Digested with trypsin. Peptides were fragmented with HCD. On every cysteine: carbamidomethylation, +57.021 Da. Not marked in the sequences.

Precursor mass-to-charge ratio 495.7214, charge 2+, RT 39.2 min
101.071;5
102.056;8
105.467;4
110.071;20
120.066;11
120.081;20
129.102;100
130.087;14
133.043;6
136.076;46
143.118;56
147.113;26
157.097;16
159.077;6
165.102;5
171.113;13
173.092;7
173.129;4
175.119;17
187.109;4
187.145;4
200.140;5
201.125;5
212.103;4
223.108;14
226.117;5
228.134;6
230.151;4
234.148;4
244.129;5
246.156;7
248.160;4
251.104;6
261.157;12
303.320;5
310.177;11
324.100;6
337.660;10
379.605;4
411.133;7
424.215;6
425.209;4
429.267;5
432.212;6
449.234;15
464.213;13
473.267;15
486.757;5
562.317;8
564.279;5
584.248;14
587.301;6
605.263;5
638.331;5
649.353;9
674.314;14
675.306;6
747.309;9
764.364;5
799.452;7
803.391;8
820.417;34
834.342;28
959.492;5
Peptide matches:
#1 GVSYCYNK, probability 0.99
Modified residues: only the fixed ones | Formula: C43H63N11O14S | Theoretical neutral mass: 989.4277 Da | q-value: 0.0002 | Measured neutral mass: 989.428 Da | Order taken from the database: G1-V2
Assignments: {"147.113": "y1 +K", "261.157": "y2 +N", "424.215": "y3 +Y", "584.248": "y4 +C", "747.309": "y5 +Y", "834.342": "y6 +S", "157.097": "b2 +GV", "244.129": "b3 +S", "130.087": "y1-17", "226.117": "b3-18", "129.102": "a2", "411.133": "internal SYC", "133.043": "immonium C(cam)", "136.076": "immonium Y"}